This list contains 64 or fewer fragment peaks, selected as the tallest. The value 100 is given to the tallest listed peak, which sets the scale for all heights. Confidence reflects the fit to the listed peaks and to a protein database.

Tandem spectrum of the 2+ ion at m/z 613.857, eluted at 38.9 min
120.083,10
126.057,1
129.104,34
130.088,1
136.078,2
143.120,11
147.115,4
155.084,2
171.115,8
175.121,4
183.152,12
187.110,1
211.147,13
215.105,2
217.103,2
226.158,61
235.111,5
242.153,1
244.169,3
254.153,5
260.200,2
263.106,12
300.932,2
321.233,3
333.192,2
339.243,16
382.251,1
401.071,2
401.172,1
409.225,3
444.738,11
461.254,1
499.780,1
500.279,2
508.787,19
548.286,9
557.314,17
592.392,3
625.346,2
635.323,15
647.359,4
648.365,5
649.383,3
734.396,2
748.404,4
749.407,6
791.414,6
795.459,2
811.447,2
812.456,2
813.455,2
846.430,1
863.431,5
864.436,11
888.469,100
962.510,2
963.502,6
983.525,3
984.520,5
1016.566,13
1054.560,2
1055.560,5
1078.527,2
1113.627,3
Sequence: IPKPGVPESFR
Match confidence: 99%
Could also be: none
Chemical formula: C57H91N15O15
Calculated mass: 1225.6819 Da
Taxon: Carnobacterium maltaromaticum
Residues whose order the peaks leave open: P7-E8, S9-F10
Fragment ions: 888.469 y8; 226.158 internal-PK; 508.787 y9^2+; 557.314 y10^2+; 339.243 b3; 635.323 y5; 1016.566 y9; 211.147 b2; 183.152 a2; 444.738 y8^2+; 120.083 F immonium; 791.414 y7; 235.111 internal-SF; 254.153 internal-PGV; 175.121 y1; 1113.627 y10; 321.233 b3-H2O; 592.392 b6; 409.225 y3; 155.084 internal-PG; 734.396 y6; 382.251 internal-KPGV; 499.780 y9-H2O^2+
Apparently also in the isolation window: FDVDTVSQTGR/2 at m/z 612.81, with 263.106 b2; 333.192 y3; 461.254 y4; 548.286 y5; 647.359 y6; 748.404 y7; 863.431 y8; 962.510 y9

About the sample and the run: Experimental condition: material: bacterial cells; medium: meat simulation medium; time: exponential growth phase. The enzyme used for digestion was trypsin. Instrument: Q Exactive HF-X; fragmentation: HCD.